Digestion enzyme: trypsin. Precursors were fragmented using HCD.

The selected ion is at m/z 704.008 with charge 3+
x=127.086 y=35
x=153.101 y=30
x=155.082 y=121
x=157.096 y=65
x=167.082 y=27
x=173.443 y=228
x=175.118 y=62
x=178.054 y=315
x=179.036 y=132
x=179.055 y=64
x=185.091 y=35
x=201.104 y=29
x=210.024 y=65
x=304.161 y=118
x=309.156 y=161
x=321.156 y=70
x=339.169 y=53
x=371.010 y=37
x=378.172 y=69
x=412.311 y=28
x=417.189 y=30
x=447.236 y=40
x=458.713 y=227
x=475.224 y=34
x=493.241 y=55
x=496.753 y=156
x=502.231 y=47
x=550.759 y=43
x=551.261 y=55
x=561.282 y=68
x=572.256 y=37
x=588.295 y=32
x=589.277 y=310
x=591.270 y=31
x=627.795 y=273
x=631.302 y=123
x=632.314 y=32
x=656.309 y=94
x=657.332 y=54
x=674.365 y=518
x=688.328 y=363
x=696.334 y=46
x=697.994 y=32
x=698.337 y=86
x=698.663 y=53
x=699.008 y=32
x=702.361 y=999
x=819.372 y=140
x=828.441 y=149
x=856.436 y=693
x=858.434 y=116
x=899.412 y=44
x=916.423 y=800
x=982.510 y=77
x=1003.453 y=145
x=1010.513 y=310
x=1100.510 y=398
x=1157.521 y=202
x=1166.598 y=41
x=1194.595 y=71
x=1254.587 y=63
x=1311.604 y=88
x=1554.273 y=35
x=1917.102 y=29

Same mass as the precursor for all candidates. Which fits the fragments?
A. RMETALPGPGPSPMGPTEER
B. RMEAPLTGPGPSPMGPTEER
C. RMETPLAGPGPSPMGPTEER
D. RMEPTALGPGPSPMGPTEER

Candidate A. Matched b and y ion counts: 22 for A, 20 for B, 20 for C and 20 for D.

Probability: 99%
Peaks accounted for:
y1 175.118
y2 304.161
y5 631.302
y6 688.328
y7 819.372
y8 916.423
y8++ 458.713
y9 1003.453
y9++ 502.231
y10 1100.510
y10++ 550.759
y11 1157.521
y12 1254.587
y12++ 627.795
y13 1311.604
y13++ 656.309
b3 417.189
b5 589.277
b6 702.361
b8 856.436
b10 1010.513
b12 1194.595
b5-NH3 572.256
b10-H2O++ 496.753
a5 561.282
a6 674.365
a8 828.441
a10 982.510
a12 1166.598
prec-NH3+++ 698.337
internal PG-CO 127.086
internal PG 155.082
internal PS-CO 157.096
internal PS-H2O 167.082
internal PS 185.091
internal PGPG 309.156
internal PGPS 339.169
internal PGPGPS 493.241
y10++ iso1 551.261